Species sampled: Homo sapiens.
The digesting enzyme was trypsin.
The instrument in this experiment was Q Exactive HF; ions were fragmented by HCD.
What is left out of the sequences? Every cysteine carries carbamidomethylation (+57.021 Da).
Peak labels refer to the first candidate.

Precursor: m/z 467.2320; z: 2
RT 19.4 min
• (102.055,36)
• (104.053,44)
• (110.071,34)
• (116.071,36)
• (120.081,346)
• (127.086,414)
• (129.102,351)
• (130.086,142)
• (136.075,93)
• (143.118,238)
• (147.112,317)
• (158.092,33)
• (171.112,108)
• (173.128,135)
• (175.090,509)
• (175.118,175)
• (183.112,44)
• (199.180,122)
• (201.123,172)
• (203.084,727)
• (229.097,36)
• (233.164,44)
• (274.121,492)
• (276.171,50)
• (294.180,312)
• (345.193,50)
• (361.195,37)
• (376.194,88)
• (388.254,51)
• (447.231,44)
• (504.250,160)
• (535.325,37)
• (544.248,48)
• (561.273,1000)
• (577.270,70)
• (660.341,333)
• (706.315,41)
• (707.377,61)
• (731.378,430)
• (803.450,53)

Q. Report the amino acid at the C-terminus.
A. Arginine, R.

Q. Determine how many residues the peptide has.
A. It has 11 residues.

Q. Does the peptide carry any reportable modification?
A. No, none.

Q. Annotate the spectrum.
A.
175.118: y1 +R
376.194: y4 +GGS
447.231: y5 +A
504.250: y6 +G
561.273: y7 +G
660.341: y8 +V
731.378: y9 +A
203.084: b2 +AM
274.121: b3 +A
158.092: y1-17
544.248: y7-17
175.090: a2
143.118: internal-AV-28
171.112: internal-AV
104.053: imm(M)

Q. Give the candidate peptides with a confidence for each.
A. AMAVGGAGGSR, 99%